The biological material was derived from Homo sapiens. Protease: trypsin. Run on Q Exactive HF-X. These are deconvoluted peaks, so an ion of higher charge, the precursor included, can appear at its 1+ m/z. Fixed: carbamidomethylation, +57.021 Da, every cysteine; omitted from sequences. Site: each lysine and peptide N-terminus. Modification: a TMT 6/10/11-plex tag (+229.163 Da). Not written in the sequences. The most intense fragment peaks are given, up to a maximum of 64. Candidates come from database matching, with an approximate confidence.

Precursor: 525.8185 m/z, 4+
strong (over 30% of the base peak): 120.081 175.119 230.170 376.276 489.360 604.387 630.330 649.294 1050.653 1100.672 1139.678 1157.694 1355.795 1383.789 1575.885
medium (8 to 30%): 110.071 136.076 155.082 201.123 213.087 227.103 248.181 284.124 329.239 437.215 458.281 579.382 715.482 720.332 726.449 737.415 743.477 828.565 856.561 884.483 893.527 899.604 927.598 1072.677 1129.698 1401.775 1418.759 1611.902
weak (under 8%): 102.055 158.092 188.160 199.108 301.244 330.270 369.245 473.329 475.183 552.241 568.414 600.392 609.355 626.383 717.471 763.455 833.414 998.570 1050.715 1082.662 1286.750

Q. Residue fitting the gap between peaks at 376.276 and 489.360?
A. With a residue mass of 113.084, leucine or isoleucine (L/I) matches the gap of 113.084.

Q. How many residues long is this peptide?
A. Its length is 13 residues.

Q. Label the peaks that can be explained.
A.
| m/z | ion |
|---|---|
| 376.276 | y1 |
| 489.360 | y2 |
| 604.387 | y3 |
| 717.471 | y4 |
| 329.239 | b1 |
| 458.281 | b2 |
| 630.330 | b4 |
| 1100.672 | b6 |
| 1157.694 | b7 |
| 1383.789 | b9 |
| 1611.902 | b11 |
| 1082.662 | b6-H2O |
| 1139.678 | b7-H2O |
| 301.244 | a1 |
| 1072.677 | a6 |
| 1129.698 | a7 |
| 1355.795 | a9 |
| 284.124 | int GPE |
| 102.055 | Imm-E |
| 230.170 | whole tag |

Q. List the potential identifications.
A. VEGDLKGPEIDIK
Assignment confidence: 0.99

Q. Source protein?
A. Neuroblast differentiation-associated protein AHNAK (AHNAK, Q09666), residues 4410 to 4422.